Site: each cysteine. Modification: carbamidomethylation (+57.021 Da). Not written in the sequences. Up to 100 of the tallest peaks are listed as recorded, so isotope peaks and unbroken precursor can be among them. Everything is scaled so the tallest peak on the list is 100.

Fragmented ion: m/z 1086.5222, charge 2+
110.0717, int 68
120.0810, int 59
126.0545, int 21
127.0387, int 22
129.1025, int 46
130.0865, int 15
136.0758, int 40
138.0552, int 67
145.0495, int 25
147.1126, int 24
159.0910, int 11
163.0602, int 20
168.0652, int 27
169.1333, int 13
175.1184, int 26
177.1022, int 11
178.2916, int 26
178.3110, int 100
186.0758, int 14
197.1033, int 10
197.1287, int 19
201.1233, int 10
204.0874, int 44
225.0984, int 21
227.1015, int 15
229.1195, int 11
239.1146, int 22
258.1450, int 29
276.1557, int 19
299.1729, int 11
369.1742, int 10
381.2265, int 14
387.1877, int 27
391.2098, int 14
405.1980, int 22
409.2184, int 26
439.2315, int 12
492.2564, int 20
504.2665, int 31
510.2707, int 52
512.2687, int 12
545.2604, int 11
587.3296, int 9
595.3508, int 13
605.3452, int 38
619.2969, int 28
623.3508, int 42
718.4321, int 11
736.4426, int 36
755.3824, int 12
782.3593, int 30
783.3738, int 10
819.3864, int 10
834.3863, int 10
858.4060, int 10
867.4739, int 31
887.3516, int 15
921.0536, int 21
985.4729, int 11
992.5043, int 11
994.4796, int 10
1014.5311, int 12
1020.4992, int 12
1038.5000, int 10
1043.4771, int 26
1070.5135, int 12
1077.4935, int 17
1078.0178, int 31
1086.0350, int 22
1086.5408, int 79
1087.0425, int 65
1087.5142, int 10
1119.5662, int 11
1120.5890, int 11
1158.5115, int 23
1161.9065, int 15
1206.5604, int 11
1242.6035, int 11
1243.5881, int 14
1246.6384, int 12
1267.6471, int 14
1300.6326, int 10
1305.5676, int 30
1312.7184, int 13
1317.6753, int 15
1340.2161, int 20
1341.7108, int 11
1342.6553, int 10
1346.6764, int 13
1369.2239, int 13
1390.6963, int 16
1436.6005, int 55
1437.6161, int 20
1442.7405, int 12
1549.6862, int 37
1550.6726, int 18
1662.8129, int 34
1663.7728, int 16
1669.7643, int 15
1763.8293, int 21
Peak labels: 147.1126 is y1 +K, 276.1557 is y2 +E, 405.1980 is y3 +E, 504.2665 is y4 +V, 619.2969 is y5 +D, 782.3593 is y6 +Y, 1043.4771 is y8 +NF, 1158.5115 is y9 +D, 1305.5676 is y10 +F, 1436.6005 is y11 +M, 1549.6862 is y12 +L, 1763.8293 is y14 +TL, 994.4796 is y16^2 +SH, 409.2184 is b4, 510.2707 is b5 +T, 623.3508 is b6 +L, 736.4426 is b7 +L, 867.4739 is b8 +M, 1014.5311 is b9 +F, 1390.6963 is b12 +DNF, 129.1025 is y1-H2O, 130.0865 is y1-NH3, 258.1450 is y2-H2O, 387.1877 is y3-H2O, 985.4729 is y16-H2O^2, 391.2098 is b4-H2O, 492.2564 is b5-H2O, 605.3452 is b6-H2O, 718.4321 is b7-H2O, 381.2265 is a4, 1077.4935 is p-H2O^2, 1078.0178 is p-NH3^2, 197.1033 is int(SH-CO), 201.1233 is int(LS), 225.0984 is int(SH), 229.1195 is int(VE), 239.1146 is int(HT), 439.2315 is int(LSHT), 110.0717 is Imm-H, 120.0810 is Imm-F, 136.0758 is Imm-Y, 1437.6161 is y11+i
Interpretation: ALSHTLLMFDNFYDVEEK
Reliability: 99%
Lower-ranked matches: none close
Mods: none
Chemical formula: C99H146N22O31S
Calculated monoisotopic mass: 2171.0245 Da
Precursor error: +2.5 ppm
Matched intensity: 50%
Backbone bonds with an ion: 14 of 17
Order not fixed by the main ion series: A1-L2, S3-H4, N11-F12

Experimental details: The digesting enzyme was trypsin. Measured on Orbitrap Fusion Lumos (HCD).